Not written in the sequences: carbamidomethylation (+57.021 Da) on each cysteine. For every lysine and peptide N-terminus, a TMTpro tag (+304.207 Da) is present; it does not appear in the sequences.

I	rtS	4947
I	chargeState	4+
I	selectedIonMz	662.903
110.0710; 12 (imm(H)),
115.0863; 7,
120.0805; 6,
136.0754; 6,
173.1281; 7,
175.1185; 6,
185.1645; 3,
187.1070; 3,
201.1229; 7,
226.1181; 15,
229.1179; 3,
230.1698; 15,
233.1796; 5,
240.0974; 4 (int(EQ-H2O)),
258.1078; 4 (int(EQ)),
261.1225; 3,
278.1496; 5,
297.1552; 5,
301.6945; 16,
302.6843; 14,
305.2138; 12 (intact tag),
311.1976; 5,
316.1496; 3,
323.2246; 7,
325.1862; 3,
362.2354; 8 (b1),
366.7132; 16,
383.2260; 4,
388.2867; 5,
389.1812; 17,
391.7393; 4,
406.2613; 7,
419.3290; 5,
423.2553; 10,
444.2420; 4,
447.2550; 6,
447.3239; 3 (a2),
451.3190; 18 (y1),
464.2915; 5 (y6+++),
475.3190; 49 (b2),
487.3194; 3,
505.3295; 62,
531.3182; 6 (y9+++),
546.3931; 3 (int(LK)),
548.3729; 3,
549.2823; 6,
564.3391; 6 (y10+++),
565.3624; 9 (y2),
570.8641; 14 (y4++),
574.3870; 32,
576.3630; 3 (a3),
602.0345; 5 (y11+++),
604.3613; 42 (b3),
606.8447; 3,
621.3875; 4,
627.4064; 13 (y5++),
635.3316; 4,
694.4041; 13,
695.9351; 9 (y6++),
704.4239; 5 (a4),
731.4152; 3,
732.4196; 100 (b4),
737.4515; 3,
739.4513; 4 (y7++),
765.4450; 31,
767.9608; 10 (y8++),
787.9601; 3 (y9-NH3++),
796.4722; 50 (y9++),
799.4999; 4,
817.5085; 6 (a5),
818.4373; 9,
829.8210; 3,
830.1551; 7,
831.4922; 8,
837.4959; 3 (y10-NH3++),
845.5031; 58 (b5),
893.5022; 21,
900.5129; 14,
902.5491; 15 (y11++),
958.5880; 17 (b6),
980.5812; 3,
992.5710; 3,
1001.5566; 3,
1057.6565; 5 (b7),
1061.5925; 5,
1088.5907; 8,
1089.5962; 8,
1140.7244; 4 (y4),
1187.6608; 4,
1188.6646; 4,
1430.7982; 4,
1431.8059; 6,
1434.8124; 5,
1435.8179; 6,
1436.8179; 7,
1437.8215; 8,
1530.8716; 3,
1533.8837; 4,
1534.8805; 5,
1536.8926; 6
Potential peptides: {"GLEQLLVGGSHLKE(+14.02)NK": "90%"}
Formula: C100[13C]21H205N25[15N]6O33 | Bonds covered: 14 of 15 | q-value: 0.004 | Taxon: Homo sapiens | Measured neutral mass: 2647.583 Da | Residues the ladder does not order: K13-E14

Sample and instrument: The sample comes from Homo sapiens. Protein digestion was performed with trypsin. Instrument: Orbitrap Exploris 480 (fragmentation by HCD).